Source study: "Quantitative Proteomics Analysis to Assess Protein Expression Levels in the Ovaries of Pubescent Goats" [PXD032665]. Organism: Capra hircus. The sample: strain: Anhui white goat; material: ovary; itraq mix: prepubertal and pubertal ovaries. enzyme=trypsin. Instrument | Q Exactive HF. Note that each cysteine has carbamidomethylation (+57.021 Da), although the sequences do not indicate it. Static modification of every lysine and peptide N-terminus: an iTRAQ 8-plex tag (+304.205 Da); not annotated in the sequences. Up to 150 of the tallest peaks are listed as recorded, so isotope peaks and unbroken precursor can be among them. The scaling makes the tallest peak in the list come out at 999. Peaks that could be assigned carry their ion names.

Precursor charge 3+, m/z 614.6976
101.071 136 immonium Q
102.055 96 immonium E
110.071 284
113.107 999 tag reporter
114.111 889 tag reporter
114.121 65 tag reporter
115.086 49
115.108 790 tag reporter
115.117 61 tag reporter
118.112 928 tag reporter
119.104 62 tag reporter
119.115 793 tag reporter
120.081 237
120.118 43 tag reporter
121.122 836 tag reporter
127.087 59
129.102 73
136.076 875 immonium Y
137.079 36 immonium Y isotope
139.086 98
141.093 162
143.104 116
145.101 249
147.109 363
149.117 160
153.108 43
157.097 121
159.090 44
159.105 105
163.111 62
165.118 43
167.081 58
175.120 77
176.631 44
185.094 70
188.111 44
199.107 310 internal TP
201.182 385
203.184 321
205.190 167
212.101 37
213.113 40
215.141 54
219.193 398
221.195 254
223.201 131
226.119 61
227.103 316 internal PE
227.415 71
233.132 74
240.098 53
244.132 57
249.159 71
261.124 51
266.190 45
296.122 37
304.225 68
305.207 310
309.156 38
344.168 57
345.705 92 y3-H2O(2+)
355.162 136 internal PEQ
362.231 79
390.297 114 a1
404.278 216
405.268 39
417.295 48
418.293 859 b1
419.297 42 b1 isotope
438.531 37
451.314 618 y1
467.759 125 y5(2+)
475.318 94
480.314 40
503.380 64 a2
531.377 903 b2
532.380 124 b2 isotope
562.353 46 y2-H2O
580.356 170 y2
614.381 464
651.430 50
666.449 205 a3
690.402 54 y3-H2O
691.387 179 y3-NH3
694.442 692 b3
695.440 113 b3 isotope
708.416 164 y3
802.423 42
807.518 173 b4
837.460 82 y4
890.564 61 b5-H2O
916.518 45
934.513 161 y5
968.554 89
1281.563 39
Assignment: ILYLTPEQEK (near certain)
Modifications: only the fixed ones; Molecular formula: C71[13C]14H140N18[15N]2O24; Explained intensity: 65%; Backbone bonds with an ion: 9 of 9; Order taken from the database: none